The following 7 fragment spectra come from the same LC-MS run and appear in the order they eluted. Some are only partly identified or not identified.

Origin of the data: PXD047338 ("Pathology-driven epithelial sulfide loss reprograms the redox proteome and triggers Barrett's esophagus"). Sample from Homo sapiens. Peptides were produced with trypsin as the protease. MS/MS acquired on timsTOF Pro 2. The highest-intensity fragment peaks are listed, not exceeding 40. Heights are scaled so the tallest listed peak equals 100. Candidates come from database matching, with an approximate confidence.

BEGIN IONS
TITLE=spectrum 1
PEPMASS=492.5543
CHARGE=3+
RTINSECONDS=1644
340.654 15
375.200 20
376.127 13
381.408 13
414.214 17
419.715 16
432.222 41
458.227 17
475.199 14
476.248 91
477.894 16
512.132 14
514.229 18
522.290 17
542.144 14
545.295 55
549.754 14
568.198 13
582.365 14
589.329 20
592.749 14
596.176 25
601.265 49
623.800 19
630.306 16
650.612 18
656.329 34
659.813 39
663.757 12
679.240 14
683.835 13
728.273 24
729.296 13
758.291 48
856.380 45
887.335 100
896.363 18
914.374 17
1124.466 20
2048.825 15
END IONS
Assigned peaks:
y3	375.200
y4	476.248
y5	589.329
y10++	592.749
b6	758.291
b7	887.335
y4-H2O	458.227
internal PESE(+23.96)E	596.176
Peptide matches:
1. YKPESEELTAER with an aluminium ion in place of three protons (+23.958 Da); the site is not settled (confidence 0.40)

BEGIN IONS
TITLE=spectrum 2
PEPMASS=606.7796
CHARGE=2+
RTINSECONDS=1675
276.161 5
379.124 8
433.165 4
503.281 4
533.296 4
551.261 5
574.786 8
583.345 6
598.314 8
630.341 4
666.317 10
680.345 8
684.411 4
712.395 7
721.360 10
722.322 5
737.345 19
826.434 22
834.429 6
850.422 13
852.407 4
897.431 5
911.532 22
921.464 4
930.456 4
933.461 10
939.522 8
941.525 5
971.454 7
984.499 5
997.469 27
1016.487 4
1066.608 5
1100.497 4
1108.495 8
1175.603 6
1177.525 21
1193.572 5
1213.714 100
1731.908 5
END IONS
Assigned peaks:
y4	503.281
y5	666.317
y6	737.345
y7	850.422
y8	997.469
y9-NH3	1108.495
prec-CH4SO++	574.786
Peptide matches:
1. SQM(+15.99)LAM(+31.99)NIEK (confidence 0.90)

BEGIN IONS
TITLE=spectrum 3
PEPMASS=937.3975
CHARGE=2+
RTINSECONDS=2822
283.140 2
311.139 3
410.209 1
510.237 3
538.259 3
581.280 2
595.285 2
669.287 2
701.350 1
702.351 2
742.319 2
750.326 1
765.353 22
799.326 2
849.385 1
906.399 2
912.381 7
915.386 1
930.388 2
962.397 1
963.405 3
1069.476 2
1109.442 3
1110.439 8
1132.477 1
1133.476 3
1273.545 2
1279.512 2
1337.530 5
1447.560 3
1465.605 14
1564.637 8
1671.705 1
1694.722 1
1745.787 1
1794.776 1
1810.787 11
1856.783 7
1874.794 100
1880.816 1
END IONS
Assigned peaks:
y8	912.381
y10	1132.477
y11	1279.512
b2	311.139
b3	410.209
b4	538.259
b5	595.285
b6	742.319
b8	962.397
y13-NH3	1447.560
a2	283.140
Peptide matches:
1. YFVQGM(+15.99)GYM(+31.99)PSASMTR (confidence 0.25)
2. YFVQGM(+15.99)GYMPSASM(+31.99)TR (confidence 0.10)

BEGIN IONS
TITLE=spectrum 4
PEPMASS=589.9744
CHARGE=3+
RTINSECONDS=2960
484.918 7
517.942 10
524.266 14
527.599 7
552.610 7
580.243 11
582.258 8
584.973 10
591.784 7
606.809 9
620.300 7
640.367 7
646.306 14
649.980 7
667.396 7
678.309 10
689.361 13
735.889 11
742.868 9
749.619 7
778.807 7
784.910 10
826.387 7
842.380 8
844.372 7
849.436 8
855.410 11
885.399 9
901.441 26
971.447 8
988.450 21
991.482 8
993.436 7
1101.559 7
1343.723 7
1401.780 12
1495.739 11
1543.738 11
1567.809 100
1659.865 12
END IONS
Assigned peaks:
y8	901.441
y10	1101.559
y13++	735.889
y14	1567.809
y9-NH3	971.447
Peptide matches:
1. ISPQIQLSGQTEQT(-18.01)QK (confidence 0.15)
2. ISPQIQLSGQT(-18.01)EQTQK (confidence 0.15)
3. ISPQIQLSGQTE(-18.01)QTQK (confidence 0.05)

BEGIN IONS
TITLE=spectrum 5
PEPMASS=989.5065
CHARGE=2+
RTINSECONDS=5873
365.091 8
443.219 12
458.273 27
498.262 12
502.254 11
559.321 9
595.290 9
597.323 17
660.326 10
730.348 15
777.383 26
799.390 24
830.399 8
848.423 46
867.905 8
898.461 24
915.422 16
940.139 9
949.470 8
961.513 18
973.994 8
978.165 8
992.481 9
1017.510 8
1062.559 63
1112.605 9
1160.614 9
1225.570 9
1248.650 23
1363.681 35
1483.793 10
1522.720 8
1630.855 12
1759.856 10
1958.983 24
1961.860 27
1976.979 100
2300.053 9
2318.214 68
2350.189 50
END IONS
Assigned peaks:
y4	458.273
y5	559.321
y6	777.383
y7	848.423
y8	961.513
y9	1062.559
y11	1248.650
y12	1363.681
b5	502.254
b7	730.348
b10	1017.510
y7-H2O	830.399
b6-H2O	597.323
b8-H2O	799.390
b9-H2O	898.461
b11-H2O	1112.605
Peptide matches:
1. VVDTSIDSVTLAW(+31.99)TPVSR (confidence 0.90)

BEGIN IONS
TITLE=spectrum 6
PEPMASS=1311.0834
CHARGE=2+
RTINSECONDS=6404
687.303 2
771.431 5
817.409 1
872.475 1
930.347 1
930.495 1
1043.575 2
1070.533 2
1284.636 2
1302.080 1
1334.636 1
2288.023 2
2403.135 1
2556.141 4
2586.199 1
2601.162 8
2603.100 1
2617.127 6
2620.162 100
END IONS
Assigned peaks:
y8	930.347
y21	2288.023
b8	817.409
b9	930.495
b10	1043.575
prec-H2O++	1302.080
Peptide matches:
1. YGLPDSLAILSEM(+15.99)GEVTDGM(+31.99)MDTK (confidence 0.15)
2. YGLPDSLAILSEM(+15.99)GEVTDGMM(+31.99)DTK (confidence 0.15)

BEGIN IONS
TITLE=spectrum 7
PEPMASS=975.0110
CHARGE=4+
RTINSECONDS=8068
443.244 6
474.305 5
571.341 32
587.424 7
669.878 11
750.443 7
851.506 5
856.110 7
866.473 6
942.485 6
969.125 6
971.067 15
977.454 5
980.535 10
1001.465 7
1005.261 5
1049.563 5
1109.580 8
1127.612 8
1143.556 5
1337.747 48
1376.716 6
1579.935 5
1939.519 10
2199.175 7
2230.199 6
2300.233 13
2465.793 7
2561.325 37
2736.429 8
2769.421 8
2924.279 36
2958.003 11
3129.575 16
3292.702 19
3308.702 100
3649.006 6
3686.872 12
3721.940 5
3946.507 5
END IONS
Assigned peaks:
y4	474.305
y6	750.443
y7	851.506
y8	980.535
y9	1127.612
y11	1337.747
y28+++	1109.580
b4	443.244
b5	571.341
y28-H2O	3308.702
b16-H2O++	942.485
b20-H2O	2300.233
b24-H2O++	1376.716
b27-H2O	3129.575
b28-H2O	3292.702
Peptide matches:
1. VLETKW(+15.99)NLLQQQTTTTSSKNLEPLFETYLSVLR (confidence 0.30)